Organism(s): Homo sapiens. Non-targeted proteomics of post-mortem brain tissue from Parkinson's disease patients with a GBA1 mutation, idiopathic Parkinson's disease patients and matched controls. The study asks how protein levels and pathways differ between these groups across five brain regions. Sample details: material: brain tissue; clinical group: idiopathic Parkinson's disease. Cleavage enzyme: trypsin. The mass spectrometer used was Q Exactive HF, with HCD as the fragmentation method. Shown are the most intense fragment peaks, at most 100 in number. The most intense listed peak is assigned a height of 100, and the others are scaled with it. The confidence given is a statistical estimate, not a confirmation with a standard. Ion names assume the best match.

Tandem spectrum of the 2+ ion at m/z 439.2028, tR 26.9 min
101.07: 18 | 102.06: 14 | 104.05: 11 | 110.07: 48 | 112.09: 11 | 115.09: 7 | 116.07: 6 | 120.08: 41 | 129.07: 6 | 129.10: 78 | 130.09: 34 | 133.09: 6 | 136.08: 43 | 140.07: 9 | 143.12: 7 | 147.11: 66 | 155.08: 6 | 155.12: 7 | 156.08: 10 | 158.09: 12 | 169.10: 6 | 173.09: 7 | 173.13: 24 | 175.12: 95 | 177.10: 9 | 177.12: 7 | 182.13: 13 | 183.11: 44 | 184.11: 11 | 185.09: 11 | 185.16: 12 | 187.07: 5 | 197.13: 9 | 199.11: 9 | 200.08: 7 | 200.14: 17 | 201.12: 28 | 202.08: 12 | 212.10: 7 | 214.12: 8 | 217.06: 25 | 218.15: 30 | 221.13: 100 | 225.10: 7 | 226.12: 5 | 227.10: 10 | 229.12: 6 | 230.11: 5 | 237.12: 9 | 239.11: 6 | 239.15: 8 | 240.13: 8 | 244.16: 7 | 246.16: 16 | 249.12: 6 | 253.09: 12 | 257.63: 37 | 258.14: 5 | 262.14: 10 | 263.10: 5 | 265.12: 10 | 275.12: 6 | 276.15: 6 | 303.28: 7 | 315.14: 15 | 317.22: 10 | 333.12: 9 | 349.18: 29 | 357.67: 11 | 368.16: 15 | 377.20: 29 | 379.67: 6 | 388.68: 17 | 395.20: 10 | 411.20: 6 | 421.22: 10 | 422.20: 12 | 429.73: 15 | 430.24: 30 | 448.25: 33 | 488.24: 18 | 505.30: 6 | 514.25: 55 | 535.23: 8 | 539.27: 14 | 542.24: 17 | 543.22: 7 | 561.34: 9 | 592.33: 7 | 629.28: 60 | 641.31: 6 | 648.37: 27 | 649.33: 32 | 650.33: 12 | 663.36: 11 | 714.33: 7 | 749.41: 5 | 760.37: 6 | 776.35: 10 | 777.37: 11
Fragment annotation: imm. M at 104.05; imm. H at 110.07; imm. R-NH3 at 112.09; imm. F at 120.08; y1-NH3 at 158.09; y1 at 175.12; a2 at 221.13; y2 at 246.16; b2 at 249.12; y4++ at 257.63; y5++ at 315.14; y3 at 377.20; y6-H2O++ at 379.67; y6++ at 388.68; y4 at 514.25; y5 at 629.28; y6 at 776.35
Matches:
1. TFDHMAR [99%]
Mods: none | Elemental formula: C37H56N12O11S | Monoisotopic mass: 876.3912 Da | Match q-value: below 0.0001 | Protein: NudC domain-containing protein 3 (NUDCD3, Q8IVD9)